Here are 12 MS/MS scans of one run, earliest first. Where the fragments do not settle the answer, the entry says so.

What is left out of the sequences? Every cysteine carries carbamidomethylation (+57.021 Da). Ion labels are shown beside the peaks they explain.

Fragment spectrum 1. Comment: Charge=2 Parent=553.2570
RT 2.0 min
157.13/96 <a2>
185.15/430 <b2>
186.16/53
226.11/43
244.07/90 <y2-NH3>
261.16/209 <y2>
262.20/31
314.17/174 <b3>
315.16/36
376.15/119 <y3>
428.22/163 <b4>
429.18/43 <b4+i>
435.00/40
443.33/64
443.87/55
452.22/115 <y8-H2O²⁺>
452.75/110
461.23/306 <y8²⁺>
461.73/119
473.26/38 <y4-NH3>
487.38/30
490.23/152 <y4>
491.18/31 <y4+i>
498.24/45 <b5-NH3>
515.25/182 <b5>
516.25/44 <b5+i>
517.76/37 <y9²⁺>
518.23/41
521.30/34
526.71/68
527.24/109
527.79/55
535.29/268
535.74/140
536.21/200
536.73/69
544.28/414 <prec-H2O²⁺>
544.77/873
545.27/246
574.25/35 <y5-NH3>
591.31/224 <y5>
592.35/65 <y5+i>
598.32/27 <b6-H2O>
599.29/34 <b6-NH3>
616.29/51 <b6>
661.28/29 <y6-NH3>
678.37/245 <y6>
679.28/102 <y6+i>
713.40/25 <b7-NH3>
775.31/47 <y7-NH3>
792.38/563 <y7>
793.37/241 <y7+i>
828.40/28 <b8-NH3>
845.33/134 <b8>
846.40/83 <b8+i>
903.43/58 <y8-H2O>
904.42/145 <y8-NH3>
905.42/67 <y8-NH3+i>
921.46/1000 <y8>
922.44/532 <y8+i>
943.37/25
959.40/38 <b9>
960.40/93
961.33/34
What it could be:
#1 AIENSTNDNK, probability 99%
Chemical formula: C43H72N14O20 | Backbone bonds with an ion: 9 of 9 | Organism: Prymnesium parvum

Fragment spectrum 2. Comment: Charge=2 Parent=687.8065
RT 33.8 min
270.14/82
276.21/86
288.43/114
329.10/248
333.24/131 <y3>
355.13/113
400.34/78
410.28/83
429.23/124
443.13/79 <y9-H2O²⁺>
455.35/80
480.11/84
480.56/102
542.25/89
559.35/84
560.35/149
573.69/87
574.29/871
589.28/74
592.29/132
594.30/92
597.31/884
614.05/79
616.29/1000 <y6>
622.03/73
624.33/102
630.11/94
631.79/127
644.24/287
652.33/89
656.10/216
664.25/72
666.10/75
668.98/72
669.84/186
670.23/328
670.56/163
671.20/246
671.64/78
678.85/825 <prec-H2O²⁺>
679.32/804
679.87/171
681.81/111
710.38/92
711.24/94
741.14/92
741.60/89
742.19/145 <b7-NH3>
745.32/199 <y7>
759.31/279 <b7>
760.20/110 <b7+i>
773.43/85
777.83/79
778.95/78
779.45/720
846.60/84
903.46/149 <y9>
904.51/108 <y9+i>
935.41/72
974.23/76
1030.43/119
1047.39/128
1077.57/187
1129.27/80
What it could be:
#1 DLDQGTEPGESAR, probability 99%
Chemical formula: C54H87N17O25 | Backbone bonds with an ion: 4 of 12 | Organism: Prymnesium parvum

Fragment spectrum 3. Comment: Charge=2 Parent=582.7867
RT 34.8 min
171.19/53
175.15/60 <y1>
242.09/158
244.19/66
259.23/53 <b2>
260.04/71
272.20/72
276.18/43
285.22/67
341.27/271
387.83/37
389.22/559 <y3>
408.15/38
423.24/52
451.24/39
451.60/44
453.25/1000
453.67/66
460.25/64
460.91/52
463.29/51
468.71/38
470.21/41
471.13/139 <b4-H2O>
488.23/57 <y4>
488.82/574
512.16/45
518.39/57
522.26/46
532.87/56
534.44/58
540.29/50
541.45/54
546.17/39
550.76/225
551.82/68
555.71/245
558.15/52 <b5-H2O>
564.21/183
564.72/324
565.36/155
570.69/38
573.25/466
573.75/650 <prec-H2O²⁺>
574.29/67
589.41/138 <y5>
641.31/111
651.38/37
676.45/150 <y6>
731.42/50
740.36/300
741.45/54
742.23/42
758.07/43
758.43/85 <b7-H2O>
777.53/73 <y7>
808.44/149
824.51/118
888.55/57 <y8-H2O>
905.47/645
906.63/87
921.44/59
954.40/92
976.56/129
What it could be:
#1 EEETSTVTIR, probability 99%
Chemical formula: C47H81N13O21 | Backbone bonds with an ion: 7 of 9 | Organism: Prymnesium parvum

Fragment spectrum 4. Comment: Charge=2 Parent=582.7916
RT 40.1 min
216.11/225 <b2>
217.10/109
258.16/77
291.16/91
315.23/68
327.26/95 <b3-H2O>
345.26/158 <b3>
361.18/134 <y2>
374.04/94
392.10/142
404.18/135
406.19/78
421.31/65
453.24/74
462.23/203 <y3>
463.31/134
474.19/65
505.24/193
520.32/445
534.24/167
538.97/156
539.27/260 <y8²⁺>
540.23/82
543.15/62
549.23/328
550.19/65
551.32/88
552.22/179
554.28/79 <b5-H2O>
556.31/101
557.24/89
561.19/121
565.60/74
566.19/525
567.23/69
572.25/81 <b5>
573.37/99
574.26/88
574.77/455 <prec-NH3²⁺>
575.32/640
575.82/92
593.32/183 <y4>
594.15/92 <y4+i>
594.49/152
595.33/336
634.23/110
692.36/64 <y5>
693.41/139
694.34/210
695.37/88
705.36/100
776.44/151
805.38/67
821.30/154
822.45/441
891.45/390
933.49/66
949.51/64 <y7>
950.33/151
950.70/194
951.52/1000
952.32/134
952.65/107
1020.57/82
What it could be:
#1 SKEQVMTWR, probability 99%
Chemical formula: C50H81N15O15S | Backbone bonds with an ion: 7 of 8

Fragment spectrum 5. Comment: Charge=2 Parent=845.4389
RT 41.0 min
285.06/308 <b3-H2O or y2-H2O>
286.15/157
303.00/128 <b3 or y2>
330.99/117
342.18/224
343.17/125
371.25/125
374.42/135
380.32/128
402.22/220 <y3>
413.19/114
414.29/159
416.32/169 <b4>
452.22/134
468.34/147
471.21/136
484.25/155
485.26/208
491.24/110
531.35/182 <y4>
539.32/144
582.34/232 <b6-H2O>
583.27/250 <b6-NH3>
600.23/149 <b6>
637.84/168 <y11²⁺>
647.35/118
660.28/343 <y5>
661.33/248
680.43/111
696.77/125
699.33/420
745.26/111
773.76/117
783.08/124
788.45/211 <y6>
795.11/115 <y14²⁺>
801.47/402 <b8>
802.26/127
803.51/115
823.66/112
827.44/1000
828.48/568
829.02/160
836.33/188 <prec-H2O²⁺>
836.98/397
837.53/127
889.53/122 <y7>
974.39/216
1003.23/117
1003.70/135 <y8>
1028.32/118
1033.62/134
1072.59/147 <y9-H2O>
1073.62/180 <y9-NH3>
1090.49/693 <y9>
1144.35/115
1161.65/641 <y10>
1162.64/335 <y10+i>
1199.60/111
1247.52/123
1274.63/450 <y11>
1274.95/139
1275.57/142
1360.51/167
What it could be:
#1 TNSLLASNTQEEVRK, probability 99%
Chemical formula: C69H120N22O27 | Backbone bonds with an ion: 10 of 14 | Organism: Prymnesium parvum

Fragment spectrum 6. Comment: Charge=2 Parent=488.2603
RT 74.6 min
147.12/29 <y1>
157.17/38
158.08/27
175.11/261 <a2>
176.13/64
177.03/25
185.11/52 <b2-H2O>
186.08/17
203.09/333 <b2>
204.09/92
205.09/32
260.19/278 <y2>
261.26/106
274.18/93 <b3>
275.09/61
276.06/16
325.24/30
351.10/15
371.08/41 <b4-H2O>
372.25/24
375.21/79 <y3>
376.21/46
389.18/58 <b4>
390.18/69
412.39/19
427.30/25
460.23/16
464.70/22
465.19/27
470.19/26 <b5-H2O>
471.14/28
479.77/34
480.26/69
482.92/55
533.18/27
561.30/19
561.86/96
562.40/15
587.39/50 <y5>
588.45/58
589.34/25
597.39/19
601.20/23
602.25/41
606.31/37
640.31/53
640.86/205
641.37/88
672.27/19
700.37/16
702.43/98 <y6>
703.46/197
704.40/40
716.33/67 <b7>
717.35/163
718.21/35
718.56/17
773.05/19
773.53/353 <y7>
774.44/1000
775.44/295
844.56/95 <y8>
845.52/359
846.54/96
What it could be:
#1 MAADVLDLK, probability 99%
Chemical formula: C42H74N10O14S | Backbone bonds with an ion: 7 of 8

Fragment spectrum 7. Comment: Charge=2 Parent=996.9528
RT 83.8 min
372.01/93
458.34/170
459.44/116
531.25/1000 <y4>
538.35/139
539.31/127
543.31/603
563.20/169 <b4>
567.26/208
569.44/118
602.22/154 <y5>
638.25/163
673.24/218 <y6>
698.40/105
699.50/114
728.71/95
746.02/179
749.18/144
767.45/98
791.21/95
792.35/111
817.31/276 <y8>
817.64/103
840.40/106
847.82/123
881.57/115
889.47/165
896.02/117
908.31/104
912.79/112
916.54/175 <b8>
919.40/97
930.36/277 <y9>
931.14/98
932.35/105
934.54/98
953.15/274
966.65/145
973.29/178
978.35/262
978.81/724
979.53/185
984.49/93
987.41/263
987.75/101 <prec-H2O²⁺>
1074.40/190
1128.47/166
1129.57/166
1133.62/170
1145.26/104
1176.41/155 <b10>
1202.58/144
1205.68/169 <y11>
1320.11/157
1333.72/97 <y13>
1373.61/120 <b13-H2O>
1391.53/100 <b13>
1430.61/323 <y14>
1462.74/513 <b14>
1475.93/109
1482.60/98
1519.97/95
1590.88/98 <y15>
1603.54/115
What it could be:
#1 IECCPGAQFLGSAAPVCR, probability 99%
Chemical formula: C83H133N25O26S3 | Backbone bonds with an ion: 10 of 17 | Organism: Prymnesium parvum

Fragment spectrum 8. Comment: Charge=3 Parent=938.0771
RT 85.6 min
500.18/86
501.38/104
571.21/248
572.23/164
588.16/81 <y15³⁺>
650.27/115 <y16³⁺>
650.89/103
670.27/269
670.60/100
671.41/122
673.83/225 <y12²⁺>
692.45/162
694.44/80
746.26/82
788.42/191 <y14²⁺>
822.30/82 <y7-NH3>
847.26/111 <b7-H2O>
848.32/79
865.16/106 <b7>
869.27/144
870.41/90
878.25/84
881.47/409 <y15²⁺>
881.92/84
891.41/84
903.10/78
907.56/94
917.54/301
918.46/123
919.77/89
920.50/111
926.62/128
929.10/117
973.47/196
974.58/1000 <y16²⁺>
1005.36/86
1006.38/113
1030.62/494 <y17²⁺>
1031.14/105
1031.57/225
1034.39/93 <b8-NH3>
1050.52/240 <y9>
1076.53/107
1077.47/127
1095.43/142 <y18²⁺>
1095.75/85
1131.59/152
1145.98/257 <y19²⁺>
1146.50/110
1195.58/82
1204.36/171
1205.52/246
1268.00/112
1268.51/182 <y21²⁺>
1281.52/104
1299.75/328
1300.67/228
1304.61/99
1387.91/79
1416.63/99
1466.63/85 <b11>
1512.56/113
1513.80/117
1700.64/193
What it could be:
#1 YNDETEIWWNDPAKPNNAPCYSK, probability 90%
Chemical formula: C125H174N32O41S | Backbone bonds with an ion: 9 of 22 | Organism: Prymnesium parvum

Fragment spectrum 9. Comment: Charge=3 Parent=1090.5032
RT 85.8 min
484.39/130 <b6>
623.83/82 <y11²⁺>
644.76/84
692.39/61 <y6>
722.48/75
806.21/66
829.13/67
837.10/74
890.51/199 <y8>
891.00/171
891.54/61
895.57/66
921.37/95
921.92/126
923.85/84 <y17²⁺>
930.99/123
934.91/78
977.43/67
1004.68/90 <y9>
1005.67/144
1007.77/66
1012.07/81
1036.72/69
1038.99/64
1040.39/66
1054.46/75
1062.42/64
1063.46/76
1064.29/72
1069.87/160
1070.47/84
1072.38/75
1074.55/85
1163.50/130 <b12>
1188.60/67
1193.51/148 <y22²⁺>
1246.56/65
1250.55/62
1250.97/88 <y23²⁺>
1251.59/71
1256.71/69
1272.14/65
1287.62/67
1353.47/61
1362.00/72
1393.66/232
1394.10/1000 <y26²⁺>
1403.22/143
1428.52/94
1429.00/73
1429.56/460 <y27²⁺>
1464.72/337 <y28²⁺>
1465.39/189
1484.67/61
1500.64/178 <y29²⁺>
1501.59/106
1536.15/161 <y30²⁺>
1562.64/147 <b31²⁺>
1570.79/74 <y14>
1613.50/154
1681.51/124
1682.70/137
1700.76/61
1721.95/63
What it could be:
#1 AQAAAAGNDDMM[Oxidation]GGM[Oxidation]GMSPNLEINPTHPVVLK, probability 30%
#2 AQAAAAGNDDM[Oxidation]MGGM[Oxidation]GMSPNLEINPTHPVVLK, probability 30%
#3 AQAAAAGNDDMM[Oxidation]GGMGM[Oxidation]SPNLEINPTHPVVLK, probability 10%
#4 AQAAAAGNDDM[Oxidation]MGGMGM[Oxidation]SPNLEINPTHPVVLK, probability 10%
Organism: Prymnesium parvum

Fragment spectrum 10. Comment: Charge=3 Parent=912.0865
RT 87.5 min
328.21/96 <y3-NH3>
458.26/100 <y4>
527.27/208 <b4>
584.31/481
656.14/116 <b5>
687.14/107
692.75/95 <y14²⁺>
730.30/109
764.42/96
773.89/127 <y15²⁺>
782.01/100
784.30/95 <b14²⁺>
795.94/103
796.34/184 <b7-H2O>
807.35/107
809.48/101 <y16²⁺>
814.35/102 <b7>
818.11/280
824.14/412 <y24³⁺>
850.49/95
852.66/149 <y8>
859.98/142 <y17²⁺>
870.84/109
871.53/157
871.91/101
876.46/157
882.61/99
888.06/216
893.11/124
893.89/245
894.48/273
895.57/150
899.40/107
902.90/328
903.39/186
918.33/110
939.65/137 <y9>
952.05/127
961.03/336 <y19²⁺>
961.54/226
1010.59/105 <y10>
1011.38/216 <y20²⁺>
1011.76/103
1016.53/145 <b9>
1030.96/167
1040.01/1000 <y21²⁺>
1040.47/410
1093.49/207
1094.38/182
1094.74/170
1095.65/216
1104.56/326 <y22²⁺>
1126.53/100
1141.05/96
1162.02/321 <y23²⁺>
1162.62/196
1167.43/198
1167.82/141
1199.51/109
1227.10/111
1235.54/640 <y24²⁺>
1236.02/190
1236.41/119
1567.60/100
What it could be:
#1 YTFDEGTSDTAYNTGTASGSHLLLGR, probability 99%
Chemical formula: C117H176N32O44 | Backbone bonds with an ion: 15 of 25 | Organism: Prymnesium parvum

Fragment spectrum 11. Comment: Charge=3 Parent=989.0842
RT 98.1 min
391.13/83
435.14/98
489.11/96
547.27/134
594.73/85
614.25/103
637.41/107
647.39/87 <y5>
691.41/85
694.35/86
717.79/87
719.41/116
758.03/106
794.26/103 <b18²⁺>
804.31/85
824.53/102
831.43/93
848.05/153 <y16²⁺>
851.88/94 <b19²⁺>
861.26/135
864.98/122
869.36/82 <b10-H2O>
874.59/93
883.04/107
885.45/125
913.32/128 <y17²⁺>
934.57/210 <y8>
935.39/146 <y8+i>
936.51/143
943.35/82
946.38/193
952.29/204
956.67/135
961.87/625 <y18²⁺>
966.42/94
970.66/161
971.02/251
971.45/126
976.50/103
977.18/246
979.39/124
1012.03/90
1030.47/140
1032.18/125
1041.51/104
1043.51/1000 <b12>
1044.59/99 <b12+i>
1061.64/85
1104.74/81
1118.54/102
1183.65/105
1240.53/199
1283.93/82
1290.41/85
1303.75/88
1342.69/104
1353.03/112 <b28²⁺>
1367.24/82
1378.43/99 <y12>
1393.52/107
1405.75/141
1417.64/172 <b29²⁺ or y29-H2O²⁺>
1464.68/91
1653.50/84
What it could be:
#1 LGDMGLGGEGGVPMGDGSDDVDESAEKEEL, probability 90%
Chemical formula: C119H189N31O53S2 | Backbone bonds with an ion: 8 of 29 | Organism: Prymnesium parvum

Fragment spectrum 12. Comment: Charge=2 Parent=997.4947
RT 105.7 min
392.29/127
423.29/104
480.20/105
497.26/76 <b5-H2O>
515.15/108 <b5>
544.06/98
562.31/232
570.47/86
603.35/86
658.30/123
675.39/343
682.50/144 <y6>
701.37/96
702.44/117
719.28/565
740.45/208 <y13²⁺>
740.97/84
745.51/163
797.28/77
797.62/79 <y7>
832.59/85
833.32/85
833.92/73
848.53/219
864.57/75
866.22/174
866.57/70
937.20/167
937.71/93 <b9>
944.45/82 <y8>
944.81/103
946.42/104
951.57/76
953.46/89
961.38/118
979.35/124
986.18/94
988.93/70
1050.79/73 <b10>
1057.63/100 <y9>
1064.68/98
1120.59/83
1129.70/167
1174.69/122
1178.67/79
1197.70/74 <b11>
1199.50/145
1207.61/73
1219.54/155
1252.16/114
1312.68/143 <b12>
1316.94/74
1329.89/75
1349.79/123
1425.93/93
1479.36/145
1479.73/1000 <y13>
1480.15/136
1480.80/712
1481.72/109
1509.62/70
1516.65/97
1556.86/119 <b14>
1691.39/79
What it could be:
#1 SELGQPPLDLFDPFGFSK, probability 90%
Chemical formula: C94H136N20O28 | Backbone bonds with an ion: 6 of 17 | Organism: Prymnesium parvum

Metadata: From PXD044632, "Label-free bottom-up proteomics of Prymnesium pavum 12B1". organism=Prymnesium parvum. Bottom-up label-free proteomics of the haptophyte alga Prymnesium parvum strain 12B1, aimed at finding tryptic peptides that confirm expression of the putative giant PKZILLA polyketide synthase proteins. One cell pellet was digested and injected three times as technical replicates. Recorded for this sample: strain: 12B1; material: lyophilized cell pellet; extract: tryptic peptides (urea/SDS lysate). Proteins were subjected to digestion with trypsin. Fragmentation was carried out by CID, with Orbitrap Fusion as the instrument. Fragment masses are of low resolution, good to about 0.5 m/z.